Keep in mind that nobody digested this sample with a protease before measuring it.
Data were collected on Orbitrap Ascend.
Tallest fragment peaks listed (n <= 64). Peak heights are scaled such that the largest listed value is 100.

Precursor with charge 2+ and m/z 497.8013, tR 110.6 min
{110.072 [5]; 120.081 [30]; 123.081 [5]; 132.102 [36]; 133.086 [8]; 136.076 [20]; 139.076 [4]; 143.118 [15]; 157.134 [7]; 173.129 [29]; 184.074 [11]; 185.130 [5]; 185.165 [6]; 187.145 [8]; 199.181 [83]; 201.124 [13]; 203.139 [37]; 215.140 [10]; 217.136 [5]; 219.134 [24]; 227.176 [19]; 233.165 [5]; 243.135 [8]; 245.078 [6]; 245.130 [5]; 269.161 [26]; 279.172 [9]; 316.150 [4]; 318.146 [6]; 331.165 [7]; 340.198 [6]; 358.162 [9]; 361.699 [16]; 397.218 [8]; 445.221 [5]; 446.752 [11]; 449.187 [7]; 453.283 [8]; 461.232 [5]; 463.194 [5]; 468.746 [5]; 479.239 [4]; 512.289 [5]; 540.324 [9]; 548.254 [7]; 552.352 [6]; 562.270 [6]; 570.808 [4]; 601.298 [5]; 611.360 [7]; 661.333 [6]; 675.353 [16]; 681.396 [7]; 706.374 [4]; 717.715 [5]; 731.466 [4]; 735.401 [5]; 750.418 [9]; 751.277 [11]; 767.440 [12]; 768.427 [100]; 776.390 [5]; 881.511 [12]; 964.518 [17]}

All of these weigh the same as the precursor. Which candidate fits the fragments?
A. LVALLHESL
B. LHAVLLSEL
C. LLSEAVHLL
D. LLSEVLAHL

LLSEVLAHL, listed as D. Matched b and y fragment ions: 3 for A, 2 for B, 7 for C and 9 for D.

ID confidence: 99%
Fragment annotation: 768.427 (y7); 199.181 (a2); 132.102 (y1); 269.161 (y2); 227.176 (b2); 881.511 (y8); 750.418 (y7-H2O); 453.283 (y4); 681.396 (y6); 552.352 (y5); 340.198 (y3); 110.072 (imm H); 316.150 (int(SEV))